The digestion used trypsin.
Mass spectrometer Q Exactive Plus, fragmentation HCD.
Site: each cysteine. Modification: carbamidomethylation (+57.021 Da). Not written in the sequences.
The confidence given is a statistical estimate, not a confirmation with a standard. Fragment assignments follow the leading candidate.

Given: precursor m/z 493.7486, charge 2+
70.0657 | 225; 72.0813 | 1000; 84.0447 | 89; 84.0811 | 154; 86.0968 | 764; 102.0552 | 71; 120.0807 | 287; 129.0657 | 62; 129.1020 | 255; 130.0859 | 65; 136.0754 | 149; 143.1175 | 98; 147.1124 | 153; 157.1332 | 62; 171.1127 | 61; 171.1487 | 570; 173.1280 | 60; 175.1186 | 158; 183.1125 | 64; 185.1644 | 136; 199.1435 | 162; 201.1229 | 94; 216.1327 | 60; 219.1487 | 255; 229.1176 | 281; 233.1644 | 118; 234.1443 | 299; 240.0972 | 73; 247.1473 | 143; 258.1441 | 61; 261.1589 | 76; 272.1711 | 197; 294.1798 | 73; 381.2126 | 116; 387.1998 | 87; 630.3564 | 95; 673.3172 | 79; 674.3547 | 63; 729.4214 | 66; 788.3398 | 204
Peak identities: {"72.0813": "imm. V", "84.0447": "imm. E-H2O", "84.0811": "imm. K-NH3", "102.0552": "imm. E", "120.0807": "imm. F", "129.1020": "y1-H2O", "130.0859": "y1-NH3", "136.0754": "imm. Y", "147.1124": "y1", "171.1487": "a2", "199.1435": "b2", "294.1798": "y2", "381.2126": "y3", "673.3172": "y5", "788.3398": "y6"}
Candidates, best first:
1) VVDYESFK (0.90)
Molecular formula: C46H67N9O15 | Monoisotopic mass: 985.4757 Da | Intensity explained: 48% | Bonds covered: 5 of 7 | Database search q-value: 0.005 | Measured neutral mass: 985.483 Da | Residues whose order the peaks leave open: Y4-E5